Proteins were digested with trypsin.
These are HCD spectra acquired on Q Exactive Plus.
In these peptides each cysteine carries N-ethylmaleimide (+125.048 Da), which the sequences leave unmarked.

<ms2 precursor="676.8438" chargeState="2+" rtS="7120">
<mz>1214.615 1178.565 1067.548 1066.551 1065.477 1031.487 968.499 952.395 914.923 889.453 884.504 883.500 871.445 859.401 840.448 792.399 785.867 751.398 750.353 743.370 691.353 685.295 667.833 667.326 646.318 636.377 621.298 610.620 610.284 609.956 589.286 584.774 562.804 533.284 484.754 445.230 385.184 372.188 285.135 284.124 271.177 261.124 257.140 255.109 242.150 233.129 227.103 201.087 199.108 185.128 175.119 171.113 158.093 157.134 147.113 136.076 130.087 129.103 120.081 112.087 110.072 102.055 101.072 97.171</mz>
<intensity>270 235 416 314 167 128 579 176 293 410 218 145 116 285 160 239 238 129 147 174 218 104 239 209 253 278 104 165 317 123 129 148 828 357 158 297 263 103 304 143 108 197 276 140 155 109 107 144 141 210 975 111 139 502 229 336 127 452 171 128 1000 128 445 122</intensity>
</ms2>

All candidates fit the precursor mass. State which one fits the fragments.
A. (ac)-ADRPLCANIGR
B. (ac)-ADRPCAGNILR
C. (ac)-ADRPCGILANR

Answer: B ((ac)-ADRPCAGNILR). b and y ions matched to peaks: 7 for A, 9 for B and 7 for C.

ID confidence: 0.98
Ion assignments:
- 175.119: y1
- 562.804: y9^2
- 968.499: y8
- 385.184: b3
- 667.833: precursor-18^2
- 1178.565: b10
- 952.395: b8
- 1065.477: b9
- 484.754: y8^2
- 201.087: a2
- 158.093: y1-17
- 112.087: R-17 immonium
- 871.445: y7
- 271.177: y2-17